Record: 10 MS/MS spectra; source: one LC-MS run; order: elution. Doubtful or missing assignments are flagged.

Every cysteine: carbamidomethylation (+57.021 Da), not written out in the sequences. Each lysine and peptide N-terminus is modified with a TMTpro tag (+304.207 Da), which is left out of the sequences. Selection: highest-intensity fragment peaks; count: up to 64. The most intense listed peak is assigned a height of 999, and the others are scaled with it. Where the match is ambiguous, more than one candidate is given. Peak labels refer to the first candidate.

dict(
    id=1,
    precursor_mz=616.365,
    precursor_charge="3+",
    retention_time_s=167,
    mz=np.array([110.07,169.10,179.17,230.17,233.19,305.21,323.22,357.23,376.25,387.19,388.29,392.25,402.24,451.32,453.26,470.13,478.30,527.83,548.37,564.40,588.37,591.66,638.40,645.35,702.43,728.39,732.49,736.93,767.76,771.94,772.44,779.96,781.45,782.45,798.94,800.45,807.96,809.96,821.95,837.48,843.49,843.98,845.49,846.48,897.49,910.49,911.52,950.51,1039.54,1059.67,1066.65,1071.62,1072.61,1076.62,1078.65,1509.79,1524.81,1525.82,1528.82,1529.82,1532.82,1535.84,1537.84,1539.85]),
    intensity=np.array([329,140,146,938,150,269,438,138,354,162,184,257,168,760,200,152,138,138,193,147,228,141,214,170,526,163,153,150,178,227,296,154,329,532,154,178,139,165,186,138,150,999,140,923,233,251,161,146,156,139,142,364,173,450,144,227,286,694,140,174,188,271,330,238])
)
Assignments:
ion	m/z
y1+	451.32
y4+	781.45
y5+	910.49
y6+	1039.54
b1+	376.25
b4+	1066.65
tag ion	305.21
Candidate peptides:
#1 AKEEGSWK	0.90
Formula: C65[13C]21H138N14[15N]6O23
Protein match: Sodium/potassium-transporting ATPase subunit beta-1 (ATP1B1, P05026)
Position in protein: 6-13
Order not fixed by the main ion series: G5-W7

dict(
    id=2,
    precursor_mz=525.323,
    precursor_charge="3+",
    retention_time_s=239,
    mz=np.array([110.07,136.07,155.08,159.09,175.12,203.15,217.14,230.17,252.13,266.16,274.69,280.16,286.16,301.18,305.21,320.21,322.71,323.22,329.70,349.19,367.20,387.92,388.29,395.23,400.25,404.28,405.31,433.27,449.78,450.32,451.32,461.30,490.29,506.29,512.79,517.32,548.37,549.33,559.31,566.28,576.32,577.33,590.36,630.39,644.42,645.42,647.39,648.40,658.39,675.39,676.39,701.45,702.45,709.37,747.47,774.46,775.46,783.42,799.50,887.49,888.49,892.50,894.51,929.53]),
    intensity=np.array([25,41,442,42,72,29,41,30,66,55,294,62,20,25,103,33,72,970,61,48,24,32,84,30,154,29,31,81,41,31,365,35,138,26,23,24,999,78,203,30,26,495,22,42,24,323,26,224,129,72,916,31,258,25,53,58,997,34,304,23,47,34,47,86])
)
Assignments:
ion	m/z
y1+	451.32
y2+	548.37
y2++	274.69
y3+	645.42
y3++	323.22
y4+	702.45
y5+	799.50
y5++	400.25
y6++	449.78
b1+	433.27
b2+	490.29
b3+	577.33
b4+	676.39
b5+	775.46
b7+	929.53
b3-H2O+	559.31
b4-H2O+	658.39
a3+	549.33
a4+	648.40
a5+	747.47
int(PG)	155.08
int(PGP)	252.13
int(PGPP)	349.19
tag ion	305.21
Candidate peptides:
#1 QGSVVPGPPK	0.99
Formula: C59[13C]14H122N14[15N]4O19
Protein match: Microtubule-associated protein 6 (MAP6, Q96JE9)
Position in protein: 485-494
Order not fixed by the main ion series: none

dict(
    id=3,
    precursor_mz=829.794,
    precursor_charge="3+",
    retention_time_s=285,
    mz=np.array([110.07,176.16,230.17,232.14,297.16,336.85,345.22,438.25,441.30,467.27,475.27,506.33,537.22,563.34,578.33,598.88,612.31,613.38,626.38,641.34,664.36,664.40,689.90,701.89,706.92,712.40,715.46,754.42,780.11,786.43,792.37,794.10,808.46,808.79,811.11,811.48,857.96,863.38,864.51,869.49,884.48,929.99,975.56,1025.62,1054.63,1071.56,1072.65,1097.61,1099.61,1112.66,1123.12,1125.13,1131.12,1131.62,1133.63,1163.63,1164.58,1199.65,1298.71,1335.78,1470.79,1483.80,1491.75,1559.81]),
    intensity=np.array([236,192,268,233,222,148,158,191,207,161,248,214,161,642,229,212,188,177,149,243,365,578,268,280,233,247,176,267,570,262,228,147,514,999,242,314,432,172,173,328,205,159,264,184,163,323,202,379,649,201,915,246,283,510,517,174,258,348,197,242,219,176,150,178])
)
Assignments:
ion	m/z
y2+	232.14
y3+	345.22
b4+	1054.63
b5++	563.34
b10++	857.96
y8-NH3+	884.48
parent-CH4SO+++	808.46
parent-CH4SO+++ iso1	808.79
Candidate peptides:
#1 KTESAVSQM[Oxidation]QSVIELGR	0.90
Formula: C93[13C]14H185N25[15N]4O35S
Protein match: Isoleucine--tRNA ligase, cytoplasmic (IARS1, P41252)
Position in protein: 817-833
Order not fixed by the main ion series: K1-S4, V6-Q10, S11-E14, G16-R17

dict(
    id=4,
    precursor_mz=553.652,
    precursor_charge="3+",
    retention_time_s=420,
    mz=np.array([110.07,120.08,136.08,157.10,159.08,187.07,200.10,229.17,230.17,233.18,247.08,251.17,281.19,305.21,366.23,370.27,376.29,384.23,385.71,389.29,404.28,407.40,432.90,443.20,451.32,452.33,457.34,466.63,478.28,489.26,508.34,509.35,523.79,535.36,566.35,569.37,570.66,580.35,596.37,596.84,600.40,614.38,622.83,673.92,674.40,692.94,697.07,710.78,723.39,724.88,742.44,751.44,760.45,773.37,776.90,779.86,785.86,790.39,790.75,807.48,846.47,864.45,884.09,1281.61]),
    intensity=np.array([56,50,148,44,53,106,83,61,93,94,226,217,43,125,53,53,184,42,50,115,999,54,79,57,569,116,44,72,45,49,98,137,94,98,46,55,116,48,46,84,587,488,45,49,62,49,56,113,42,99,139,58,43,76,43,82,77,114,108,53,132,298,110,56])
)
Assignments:
ion	m/z
y1+	451.32
y2+	614.38
y3+	742.44
b1+	404.28
b3+	600.40
b5+	846.47
y2-H2O+	596.37
a1+	376.29
int(DA-CO)	159.08
int(DA)	187.07
int(AQ)	200.10
int(MD)	247.08
int(PVMD)	443.20
Y immonium	136.08
tag ion	305.21
Candidate peptides:
#1 VPVMDAQYK	0.99
Formula: C63[13C]14H125N13[15N]4O20S
Protein match: Nesprin-1 (SYNE1, Q8NF91)
Position in protein: 756-764
Order not fixed by the main ion series: P2-V3, M4-D5

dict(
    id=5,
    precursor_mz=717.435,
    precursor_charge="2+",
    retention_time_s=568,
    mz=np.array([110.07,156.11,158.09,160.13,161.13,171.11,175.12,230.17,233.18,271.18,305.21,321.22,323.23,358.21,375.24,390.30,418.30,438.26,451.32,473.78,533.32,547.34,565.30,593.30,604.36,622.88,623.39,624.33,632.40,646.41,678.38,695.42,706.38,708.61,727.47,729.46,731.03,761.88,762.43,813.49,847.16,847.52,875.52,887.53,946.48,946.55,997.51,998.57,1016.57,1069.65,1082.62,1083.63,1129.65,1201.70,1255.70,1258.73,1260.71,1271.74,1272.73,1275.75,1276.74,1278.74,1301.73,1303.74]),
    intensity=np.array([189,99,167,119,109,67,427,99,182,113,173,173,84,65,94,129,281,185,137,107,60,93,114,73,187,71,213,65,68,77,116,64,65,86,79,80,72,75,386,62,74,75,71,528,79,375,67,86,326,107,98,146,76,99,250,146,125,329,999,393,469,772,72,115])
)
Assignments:
ion	m/z
y1+	175.12
y3+	375.24
y7+	729.46
y9+	887.53
y10+	1016.57
b1+	418.30
b2+	547.34
b3+	604.36
b5+	762.43
b6+	875.52
b7+	946.55
y1-NH3+	158.09
y2-NH3+	271.18
y3-NH3+	358.21
y8-NH3+	813.49
y10-H2O+	998.57
a1+	390.30
a6+	847.52
tag ion	305.21
Candidate peptides:
#1 LEGTGLALSLR	0.99
Formula: C57[13C]7H113N15[15N]2O19
Protein match: Laminin subunit gamma-3 (LAMC3, Q9Y6N6)
Position in protein: 577-587
Order not fixed by the main ion series: S9-L10

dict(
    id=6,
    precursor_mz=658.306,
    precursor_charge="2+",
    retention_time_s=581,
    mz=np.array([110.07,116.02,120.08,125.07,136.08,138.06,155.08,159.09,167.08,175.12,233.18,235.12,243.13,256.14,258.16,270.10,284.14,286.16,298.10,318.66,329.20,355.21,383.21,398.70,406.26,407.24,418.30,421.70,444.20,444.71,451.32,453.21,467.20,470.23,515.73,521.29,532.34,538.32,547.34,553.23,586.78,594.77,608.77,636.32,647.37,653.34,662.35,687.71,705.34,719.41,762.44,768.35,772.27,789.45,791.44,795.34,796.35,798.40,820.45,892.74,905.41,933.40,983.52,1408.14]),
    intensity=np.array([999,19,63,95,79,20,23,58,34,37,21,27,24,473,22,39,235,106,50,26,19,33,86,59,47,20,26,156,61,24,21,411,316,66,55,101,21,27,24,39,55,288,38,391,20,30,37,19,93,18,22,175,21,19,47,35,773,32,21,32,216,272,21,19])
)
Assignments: no ion series assigned
Candidate peptides: not identified

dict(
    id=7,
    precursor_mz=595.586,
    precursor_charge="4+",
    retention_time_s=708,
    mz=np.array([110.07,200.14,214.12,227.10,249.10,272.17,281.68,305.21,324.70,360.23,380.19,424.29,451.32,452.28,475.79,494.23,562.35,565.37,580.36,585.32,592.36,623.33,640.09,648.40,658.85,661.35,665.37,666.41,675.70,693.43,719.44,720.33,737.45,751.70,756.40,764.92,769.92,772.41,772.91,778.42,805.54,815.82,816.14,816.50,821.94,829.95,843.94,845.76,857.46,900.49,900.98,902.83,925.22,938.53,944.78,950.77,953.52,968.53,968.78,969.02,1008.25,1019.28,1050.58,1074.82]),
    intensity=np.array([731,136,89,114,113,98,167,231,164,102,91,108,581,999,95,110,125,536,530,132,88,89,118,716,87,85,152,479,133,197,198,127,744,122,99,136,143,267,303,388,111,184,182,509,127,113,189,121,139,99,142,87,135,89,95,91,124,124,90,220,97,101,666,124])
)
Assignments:
ion	m/z
y1+	451.32
y2+	580.36
y5+	953.52
y6+	1050.58
y8++	658.85
y10++	772.41
y11++	821.94
y12++	857.46
b1+	452.28
b2+	565.37
b3+	666.41
b4+	737.45
b9++	665.37
b11++	778.42
b12++	843.94
b13++	900.49
y2-H2O+	562.35
y2-H2O++	281.68
y7-H2O++	585.32
b3-H2O+	648.40
b4-H2O+	719.44
a1+	424.29
int(VN)	214.12
int(PE)	227.10
int(LEH)	380.19
int(NLEH)	494.23
H immonium	110.07
tag ion	305.21
y10++ iso1	772.91
Candidate peptides:
#1 FLTAVNLEHPEMLEK	0.99
Formula: C96[13C]14H177N21[15N]4O30S
Protein match: Glutathione S-transferase kappa 1 (GSTK1, Q9Y2Q3)
Position in protein: 102-116
Order not fixed by the main ion series: N6-L7, E8-H9

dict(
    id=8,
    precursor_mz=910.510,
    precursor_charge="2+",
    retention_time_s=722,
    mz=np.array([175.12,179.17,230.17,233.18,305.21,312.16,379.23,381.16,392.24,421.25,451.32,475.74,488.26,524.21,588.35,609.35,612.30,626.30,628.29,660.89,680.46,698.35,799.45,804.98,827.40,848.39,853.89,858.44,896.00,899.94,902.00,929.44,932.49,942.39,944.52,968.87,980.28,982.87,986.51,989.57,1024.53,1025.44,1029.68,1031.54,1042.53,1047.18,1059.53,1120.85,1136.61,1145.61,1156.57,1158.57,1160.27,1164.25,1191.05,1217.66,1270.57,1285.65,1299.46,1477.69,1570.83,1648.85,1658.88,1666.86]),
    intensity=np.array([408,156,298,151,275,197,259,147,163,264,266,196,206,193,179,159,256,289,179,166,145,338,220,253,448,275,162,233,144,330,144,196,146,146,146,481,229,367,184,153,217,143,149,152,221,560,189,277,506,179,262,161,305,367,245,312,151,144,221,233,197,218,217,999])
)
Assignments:
ion	m/z
y1+	451.32
b3+	698.35
b4+	827.40
a1+	392.24
parent-NH3++	902.00
tag ion	305.21
Candidate peptides:
#1 DFMETLNTLK	0.90
Formula: C69[13C]14H136N14[15N]4O24S
Order not fixed by the main ion series: D1-M3, T5-L9

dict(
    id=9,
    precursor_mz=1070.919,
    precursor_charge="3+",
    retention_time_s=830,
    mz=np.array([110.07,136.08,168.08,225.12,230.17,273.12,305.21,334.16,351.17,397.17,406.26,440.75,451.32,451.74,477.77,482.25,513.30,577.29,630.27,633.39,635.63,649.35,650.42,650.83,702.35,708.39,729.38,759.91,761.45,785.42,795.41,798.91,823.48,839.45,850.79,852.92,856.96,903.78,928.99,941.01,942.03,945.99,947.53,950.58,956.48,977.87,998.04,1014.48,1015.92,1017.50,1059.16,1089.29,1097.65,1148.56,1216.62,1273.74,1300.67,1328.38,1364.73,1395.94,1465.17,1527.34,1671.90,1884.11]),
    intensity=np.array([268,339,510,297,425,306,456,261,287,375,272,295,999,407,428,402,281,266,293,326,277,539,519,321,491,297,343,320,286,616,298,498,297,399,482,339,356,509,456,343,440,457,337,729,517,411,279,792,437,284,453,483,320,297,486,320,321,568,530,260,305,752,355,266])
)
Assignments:
ion	m/z
y1+	451.32
y6+	947.53
y9+	1273.74
b5+	708.39
b6+	795.41
b11+	1300.67
y3-H2O+	633.39
y16-NH3++	998.04
tag ion	305.21
Candidate peptides:
#1 SSGTASSVAFTPLQGLEIVNPQAAEK	0.60

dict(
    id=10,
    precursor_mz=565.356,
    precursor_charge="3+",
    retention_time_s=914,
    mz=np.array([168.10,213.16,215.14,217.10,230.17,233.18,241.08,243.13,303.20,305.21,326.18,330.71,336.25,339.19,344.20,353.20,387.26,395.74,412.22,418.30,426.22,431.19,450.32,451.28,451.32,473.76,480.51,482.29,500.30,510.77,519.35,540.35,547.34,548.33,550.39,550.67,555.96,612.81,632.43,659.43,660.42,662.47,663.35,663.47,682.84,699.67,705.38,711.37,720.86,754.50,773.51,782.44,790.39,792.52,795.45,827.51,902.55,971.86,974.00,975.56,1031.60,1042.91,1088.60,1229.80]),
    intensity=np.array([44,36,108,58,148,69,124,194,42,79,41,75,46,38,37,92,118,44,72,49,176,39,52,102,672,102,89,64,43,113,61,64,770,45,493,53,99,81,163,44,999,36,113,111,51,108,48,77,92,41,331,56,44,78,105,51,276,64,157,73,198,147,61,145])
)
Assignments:
ion	m/z
y1+	451.32
y2+	550.39
y3+	663.47
y4+	792.52
b1+	418.30
b2+	547.34
b3+	660.42
b4+	773.51
b5+	902.55
b6+	1031.60
a2+	519.35
a3+	632.43
int(LV)	213.16
int(EI-CO)	215.14
int(EI)	243.13
tag ion	305.21
Candidate peptides:
#1 LEILEELVK	0.99
Formula: C66[13C]14H138N12[15N]4O22
Protein match: Tenascin-X (TNXB, P22105)
Position in protein: 107-115
Order not fixed by the main ion series: none

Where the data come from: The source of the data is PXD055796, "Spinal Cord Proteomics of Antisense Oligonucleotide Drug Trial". Source species: Homo sapiens. The sample: run type: fraction series; material: spinal cord tissue; extract: high-pH reversed-phase peptide fraction; fraction: 05. The proteins were cleaved with trypsin. Peptides were fragmented with HCD and the spectra were recorded on Orbitrap Astral.